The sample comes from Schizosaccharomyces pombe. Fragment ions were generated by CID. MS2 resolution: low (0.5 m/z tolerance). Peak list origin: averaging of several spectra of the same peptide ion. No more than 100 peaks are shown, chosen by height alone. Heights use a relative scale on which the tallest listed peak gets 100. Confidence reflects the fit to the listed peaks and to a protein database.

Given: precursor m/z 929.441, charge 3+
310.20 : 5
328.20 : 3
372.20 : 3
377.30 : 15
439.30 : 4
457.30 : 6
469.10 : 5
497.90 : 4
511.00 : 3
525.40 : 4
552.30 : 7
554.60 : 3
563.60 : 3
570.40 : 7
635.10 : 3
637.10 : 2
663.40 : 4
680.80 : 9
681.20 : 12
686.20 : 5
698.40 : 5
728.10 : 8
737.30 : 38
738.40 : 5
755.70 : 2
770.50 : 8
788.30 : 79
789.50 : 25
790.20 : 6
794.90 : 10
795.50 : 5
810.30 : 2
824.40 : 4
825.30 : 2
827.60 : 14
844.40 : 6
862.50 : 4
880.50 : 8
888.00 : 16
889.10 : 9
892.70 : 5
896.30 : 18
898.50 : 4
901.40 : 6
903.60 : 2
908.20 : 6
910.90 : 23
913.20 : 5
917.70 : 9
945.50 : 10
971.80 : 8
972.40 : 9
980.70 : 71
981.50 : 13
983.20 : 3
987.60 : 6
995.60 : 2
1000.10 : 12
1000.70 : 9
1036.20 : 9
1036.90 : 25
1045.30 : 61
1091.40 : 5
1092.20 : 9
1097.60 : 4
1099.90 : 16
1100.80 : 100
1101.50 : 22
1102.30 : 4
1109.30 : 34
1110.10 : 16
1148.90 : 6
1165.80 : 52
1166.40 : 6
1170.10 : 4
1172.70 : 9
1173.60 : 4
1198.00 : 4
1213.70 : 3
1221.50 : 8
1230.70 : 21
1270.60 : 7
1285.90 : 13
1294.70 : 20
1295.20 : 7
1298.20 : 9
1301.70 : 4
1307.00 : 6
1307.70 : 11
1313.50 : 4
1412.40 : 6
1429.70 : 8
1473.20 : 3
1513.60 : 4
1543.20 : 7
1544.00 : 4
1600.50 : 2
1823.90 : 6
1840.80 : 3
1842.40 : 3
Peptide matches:
- TPEEIQEANSVDISTLRDPQADSDR | 0.99
Modified residues: none | Calculated monoisotopic mass: 2785.3002 Da | Share of listed intensity explained: 48% | Source protein: Cytochrome b-c1 complex subunit Rieske, mitochondrial (rip1, Q09154) | Location: 135-159
Fragment annotation: 310.20 -> b3-H2O; 328.20 -> b3; 377.30 -> y3; 439.30 -> b4-H2O; 457.30 -> b4; 570.40 -> b5; 681.20 -> y12²⁺; 698.40 -> b6; 737.30 -> y13²⁺; 770.50 -> y7-H2O; 788.30 -> y7; 794.90 -> y14²⁺; 827.60 -> b7; 880.50 -> b8-H2O; 888.00 -> y16²⁺; 898.50 -> b8; 903.60 -> y8; 971.80 -> y18-H2O²⁺; 980.70 -> y18²⁺; 995.60 -> b9-NH3; 1000.10 -> b18²⁺; 1036.20 -> y19-H2O²⁺; 1045.30 -> y19²⁺; 1109.30 -> y20²⁺; 1165.80 -> y21²⁺; 1172.70 -> y10; 1173.60 -> y10 iso1; 1221.50 -> y22-H2O²⁺; 1285.90 -> y23-H2O²⁺; 1294.70 -> y23²⁺; 1307.00 -> b24²⁺